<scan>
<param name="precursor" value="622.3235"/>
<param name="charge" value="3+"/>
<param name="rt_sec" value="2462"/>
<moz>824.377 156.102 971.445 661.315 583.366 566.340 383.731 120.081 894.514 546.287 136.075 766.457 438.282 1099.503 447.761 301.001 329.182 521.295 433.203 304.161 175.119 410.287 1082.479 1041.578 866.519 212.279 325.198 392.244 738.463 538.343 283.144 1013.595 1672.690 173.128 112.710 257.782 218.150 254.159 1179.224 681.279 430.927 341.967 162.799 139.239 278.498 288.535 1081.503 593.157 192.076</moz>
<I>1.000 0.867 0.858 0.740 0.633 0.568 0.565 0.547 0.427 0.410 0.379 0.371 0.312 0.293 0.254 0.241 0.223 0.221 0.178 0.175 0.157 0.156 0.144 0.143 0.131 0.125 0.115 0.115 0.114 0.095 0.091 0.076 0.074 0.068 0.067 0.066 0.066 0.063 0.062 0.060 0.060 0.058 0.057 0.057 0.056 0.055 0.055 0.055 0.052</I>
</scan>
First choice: RPAIQK[Lactyl]QFYDIEER
Certainty: 0.90
Elemental formula: C83H129N23O26 | Theoretical neutral mass: 1863.9479 Da | Error: +0.4 ppm | Explained intensity: 74% | Order taken from the database: R1-P2
What each peak is:
m/z 120.08: imm. F
m/z 136.08: imm. Y
m/z 175.12: y(1)
m/z 254.16: b(2)
m/z 304.16: y(2)
m/z 325.20: b(3)
m/z 329.18: internal QK[Lactyl]
m/z 383.73: b(6)++
m/z 410.29: a(4)
m/z 433.20: y(3)
m/z 438.28: b(4)
m/z 447.76: b(7)++
m/z 521.30: b(8)++
m/z 538.34: a(5)
m/z 546.29: y(4)
m/z 566.34: b(5)
m/z 661.32: y(5)
m/z 738.46: a(6)
m/z 766.46: b(6)
m/z 824.38: y(6)
m/z 866.52: a(7)
m/z 894.51: b(7)
m/z 971.45: y(7)
m/z 1041.58: b(8)
m/z 1081.50: y(8)-H2O
m/z 1082.48: y(8)-NH3
m/z 1099.50: y(8)

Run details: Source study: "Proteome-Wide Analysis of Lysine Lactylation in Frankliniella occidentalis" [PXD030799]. The biological source of the sample is Frankliniella sp. BIOUG14947-G11. Whole thrips ground in liquid nitrogen, urea lysis, TCA precipitation, trypsin digestion, anti-L-lactyllysine antibody immunoaffinity enrichment; nanoLC reversed-phase C18, 60 min gradient, Orbitrap data-dependent MS/MS (HCD). Experimental condition: material: whole insect; extract: anti-lactyllysine immunoaffinity enrichment. Peptides were produced with trypsin as the protease. The instrument in this experiment was Q Exactive HF; ions were fragmented by HCD.